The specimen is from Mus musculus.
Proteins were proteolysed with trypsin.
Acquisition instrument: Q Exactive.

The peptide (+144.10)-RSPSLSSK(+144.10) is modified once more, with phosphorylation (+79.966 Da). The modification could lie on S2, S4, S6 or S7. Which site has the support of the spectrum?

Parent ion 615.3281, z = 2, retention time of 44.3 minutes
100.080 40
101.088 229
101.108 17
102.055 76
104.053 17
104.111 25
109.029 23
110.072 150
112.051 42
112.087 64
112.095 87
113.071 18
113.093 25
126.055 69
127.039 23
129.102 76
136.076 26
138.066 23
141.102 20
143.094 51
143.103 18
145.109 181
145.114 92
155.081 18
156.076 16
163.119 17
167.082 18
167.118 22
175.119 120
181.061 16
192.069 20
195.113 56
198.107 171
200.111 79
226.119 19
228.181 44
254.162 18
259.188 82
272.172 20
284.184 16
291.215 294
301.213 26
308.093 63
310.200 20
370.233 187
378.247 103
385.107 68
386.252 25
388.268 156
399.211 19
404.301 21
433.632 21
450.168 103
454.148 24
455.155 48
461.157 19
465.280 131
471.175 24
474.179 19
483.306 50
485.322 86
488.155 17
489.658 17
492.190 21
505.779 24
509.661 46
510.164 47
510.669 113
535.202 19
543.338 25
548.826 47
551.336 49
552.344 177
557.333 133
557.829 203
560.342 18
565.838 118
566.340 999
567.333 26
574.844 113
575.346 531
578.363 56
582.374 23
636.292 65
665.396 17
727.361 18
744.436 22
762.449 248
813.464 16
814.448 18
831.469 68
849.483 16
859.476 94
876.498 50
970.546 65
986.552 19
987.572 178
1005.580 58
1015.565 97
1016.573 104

It sits on S2: (+144.10)-RS(+79.97)PSLSSK(+144.10). Take y5 at 665.396 and y6 at 762.449: this evidence fits S2 and not S4. Putting the modification on S2 matches y3 at 465.280, y4 at 578.363 and y6 at 762.449; putting it on S6 does not. y2 at 378.247, y3 at 465.280 and y6 at 762.449 can be explained by S2 but not by S7.

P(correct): 99%
Interpreted peaks:
566.340  precursor-98(2+)
291.215  y1
762.449  y6
370.233  b2-98
145.109  tag ion
465.280  y3
378.247  y2
831.469  y7-98
112.087  immonium R-17
578.363  y4
301.213  b1
744.436  y6-18
665.396  y5